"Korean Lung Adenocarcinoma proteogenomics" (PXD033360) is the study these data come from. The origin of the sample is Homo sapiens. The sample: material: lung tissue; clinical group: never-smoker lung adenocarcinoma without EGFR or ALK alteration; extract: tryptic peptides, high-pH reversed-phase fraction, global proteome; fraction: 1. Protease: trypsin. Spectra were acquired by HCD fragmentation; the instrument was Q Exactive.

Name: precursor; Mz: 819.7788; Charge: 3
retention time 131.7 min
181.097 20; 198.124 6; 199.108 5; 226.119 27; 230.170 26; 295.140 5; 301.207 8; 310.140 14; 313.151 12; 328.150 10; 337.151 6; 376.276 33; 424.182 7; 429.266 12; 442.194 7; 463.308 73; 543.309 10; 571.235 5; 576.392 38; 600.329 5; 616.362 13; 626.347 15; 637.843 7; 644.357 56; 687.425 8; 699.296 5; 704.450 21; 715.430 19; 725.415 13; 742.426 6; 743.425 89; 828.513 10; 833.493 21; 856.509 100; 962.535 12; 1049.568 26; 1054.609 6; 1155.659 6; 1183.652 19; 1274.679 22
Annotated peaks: 376.276 is y1, 463.308 is y2, 576.392 is y3, 704.450 is y4, 833.493 is y5, 962.535 is y6, 1049.568 is y7, 1274.679 is y9, 637.843 is y9++, 301.207 is b1, 429.266 is b2, 543.309 is b4, 644.357 is b5, 743.425 is b6, 856.509 is b7, 1054.609 is b9, 1183.652 is b10, 687.425 is y4-NH3, 626.347 is b5-H2O, 725.415 is b6-H2O, 616.362 is a5, 715.430 is a6, 828.513 is a7, 1155.659 is a10, 181.097 is internal-PT-H2O, 198.124 is internal-PQ-CO, 199.108 is internal-PT, 226.119 is internal-PQ, 295.140 is internal-PQS-H2O, 310.140 is internal-PTE-H2O, 313.151 is internal-PQS, 328.150 is internal-PTE, 442.194 is internal-EPQS, 571.235 is internal-PQSEE, 699.296 is internal-PQSEEQ, 230.170 is intact tag
Sequences that fit:
- [TMT6plex]-AQGGTVLPTEPQSEEQLSK[TMT6plex] (very high, 99%)
Chemical formula: C100[13C]8H179N25[15N]2O37
Calculated mass: 2456.3164 Da
Mass error: -0.8 ppm
Bond coverage: 15 of 18
From protein: Golgin subfamily B member 1 (GOLGB1, Q14789)
Organism: Homo sapiens
Precursor neutral mass: 2456.315 Da
Order not fixed by the main ion series: P8-T9, P11-Q12